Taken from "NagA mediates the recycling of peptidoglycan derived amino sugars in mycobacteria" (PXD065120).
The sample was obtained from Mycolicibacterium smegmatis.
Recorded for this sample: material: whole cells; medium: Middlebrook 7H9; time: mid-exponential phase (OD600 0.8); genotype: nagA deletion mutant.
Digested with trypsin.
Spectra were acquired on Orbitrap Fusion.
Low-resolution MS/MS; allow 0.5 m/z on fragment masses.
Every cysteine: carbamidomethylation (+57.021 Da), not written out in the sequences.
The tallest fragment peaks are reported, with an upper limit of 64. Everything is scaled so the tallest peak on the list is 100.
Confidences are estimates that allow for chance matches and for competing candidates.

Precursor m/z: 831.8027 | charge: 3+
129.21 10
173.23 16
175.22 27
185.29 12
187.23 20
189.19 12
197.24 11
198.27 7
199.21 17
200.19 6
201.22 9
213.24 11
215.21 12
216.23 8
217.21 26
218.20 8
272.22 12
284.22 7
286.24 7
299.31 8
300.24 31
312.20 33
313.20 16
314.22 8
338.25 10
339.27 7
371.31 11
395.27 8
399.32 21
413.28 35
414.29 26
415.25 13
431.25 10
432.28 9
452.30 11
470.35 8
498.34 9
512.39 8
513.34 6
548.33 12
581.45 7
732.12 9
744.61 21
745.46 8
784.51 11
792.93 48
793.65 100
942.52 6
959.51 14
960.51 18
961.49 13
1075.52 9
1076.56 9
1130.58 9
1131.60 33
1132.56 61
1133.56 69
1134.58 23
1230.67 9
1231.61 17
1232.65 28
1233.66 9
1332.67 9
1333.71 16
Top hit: GELVVIVAGAPPGTVGSTNLIHVHR, confident, 99%
Mods: none; Calculated monoisotopic mass: 2492.3863 Da; Matched intensity: 37%; Bond coverage: 13 of 24; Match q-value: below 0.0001; Organism: Mycolicibacterium smegmatis; Observed mass: 2492.386 Da; Order taken from the database: G1-E2, I6-A10, P12-G13, S17-I21, H22-V23
Fragment assignments:
- 1133.56: y10
- 792.93: y15++
- 312.20: y2
- 300.24: b3
- 1232.65: y11
- 175.22: y1
- 1134.58: y10 M+1
- 744.61: y14++
- 399.32: b4
- 187.23: b2
- 1333.71: y12
- 272.22: a3
- 548.33: y4
- 371.31: a4
- 1076.56: y9
- 498.34: b5
- 1233.66: y11 M+1
- 470.35: a5